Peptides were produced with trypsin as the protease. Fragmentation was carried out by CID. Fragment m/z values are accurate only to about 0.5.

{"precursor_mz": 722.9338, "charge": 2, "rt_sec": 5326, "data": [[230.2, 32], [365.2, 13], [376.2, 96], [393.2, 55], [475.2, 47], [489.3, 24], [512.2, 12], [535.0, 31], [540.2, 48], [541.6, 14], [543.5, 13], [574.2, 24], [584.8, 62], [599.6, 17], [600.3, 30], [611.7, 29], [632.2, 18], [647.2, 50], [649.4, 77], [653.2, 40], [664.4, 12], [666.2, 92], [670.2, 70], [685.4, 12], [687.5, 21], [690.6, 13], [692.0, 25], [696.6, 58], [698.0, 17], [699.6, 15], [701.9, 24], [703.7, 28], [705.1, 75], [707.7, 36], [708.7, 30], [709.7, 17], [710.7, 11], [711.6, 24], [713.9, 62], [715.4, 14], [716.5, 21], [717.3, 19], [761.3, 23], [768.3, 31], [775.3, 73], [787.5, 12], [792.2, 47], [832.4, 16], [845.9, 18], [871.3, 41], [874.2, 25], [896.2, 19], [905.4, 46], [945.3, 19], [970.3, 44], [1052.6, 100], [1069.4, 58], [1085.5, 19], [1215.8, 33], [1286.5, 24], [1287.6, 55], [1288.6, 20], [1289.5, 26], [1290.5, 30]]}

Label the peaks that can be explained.
y(1)	376.2
y(2)	475.2
y(3)	574.2
y(4)	792.2
y(5)	905.4
y(6)	1052.6
b(1)	393.2
b(2)	540.2
b(3)	653.2
b(4)	871.3
b(5)	970.3
b(6)	1069.4
a(1)	365.2
a(2)	512.2
precursor-18(2+)	713.9

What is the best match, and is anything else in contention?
{"[TMT6plex]-YFLW[Dioxidation]VVK[TMT6plex]": 0.90}

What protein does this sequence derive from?
Growth factor receptor-bound protein 2 (Grb2, Q60631), residues 118 to 124.

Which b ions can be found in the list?
b1, b2, b3, b4, b5 and b6.